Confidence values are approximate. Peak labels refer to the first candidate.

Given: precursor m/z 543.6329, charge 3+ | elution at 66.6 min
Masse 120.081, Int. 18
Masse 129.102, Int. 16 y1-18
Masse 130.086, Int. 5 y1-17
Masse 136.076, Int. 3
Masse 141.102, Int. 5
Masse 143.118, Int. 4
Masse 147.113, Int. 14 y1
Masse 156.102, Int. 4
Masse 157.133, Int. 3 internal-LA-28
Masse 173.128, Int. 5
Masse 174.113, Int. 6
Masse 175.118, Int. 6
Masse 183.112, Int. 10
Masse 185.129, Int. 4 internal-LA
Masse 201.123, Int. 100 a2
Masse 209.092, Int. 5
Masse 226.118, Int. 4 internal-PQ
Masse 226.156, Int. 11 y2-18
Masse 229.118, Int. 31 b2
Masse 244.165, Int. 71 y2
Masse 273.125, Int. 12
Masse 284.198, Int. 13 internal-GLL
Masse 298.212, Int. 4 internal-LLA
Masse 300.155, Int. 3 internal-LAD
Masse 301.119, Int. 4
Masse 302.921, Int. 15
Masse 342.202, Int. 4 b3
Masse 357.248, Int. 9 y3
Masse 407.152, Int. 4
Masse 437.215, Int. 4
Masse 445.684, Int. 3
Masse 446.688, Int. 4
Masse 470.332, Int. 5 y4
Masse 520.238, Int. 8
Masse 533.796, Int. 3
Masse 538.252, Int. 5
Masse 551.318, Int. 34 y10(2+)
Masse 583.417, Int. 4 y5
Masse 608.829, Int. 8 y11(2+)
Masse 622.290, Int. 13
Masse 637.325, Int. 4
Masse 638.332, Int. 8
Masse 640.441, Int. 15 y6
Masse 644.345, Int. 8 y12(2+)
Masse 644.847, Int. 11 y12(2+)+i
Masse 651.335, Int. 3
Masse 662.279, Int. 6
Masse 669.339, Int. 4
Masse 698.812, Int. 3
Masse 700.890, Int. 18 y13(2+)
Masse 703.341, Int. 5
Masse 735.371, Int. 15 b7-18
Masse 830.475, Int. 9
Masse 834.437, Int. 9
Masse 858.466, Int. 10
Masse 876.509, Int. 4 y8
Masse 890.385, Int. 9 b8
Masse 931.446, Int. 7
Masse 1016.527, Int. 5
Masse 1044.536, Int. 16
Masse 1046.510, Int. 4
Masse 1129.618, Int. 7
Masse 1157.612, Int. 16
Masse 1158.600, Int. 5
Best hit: DLLADPQDVGLLLPK + a sodium ion in place of a proton (+21.982 Da) (site open)
Certainty: 0.90
Other candidates: n/a
Source protein: Gastric triacylglycerol lipase (LIPF, P07098)
Protein positions: 343-357
Taxon: Homo sapiens

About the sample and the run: Origin (species): Homo sapiens. Conditions of this sample: extract: 3-10 kDa ultrafiltration fraction. Digestion enzyme: trypsin. For these measurements the instrument was Orbitrap Fusion Lumos and fragmentation was done by HCD.